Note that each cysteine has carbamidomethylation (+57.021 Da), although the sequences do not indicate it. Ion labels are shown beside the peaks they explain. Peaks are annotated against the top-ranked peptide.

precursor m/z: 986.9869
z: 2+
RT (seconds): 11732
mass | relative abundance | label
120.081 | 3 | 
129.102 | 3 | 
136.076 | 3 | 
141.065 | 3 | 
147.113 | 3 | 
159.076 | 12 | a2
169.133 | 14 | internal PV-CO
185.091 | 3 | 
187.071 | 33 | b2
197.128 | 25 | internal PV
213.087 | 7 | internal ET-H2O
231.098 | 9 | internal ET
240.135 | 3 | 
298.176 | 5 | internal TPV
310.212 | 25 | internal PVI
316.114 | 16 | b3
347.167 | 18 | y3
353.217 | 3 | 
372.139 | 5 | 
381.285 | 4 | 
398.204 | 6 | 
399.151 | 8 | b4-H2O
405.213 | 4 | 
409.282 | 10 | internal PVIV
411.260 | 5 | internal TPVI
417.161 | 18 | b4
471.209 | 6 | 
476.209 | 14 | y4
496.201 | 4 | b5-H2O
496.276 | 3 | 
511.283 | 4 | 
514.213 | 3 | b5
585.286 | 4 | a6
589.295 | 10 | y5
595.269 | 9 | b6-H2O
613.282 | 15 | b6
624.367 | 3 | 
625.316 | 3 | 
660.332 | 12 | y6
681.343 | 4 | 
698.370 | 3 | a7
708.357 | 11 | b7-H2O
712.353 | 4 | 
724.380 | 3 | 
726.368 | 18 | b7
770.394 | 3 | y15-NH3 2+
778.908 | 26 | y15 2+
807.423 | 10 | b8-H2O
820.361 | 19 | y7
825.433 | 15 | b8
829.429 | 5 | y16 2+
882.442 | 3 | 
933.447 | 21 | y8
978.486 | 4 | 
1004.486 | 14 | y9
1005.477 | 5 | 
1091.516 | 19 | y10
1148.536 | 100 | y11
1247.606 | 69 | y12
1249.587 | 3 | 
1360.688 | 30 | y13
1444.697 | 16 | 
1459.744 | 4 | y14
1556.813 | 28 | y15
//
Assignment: GEETPVIVGSALCALEGRD (prob. 99%)
PTMs: only the fixed ones; Elemental formula: C82H137N23O31S; Calculated monoisotopic mass: 1971.9572 Da; Bonds covered: 15 of 18; Protein match: Elongation factor Tu, mitochondrial (TUFM, P49411); Location: 213-231

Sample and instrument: The specimen is from Homo sapiens. Experimental condition: material: colorectal tissue, microdissected cells (FFPE); clinical group: adenoma. Method used for fragmentation: HCD.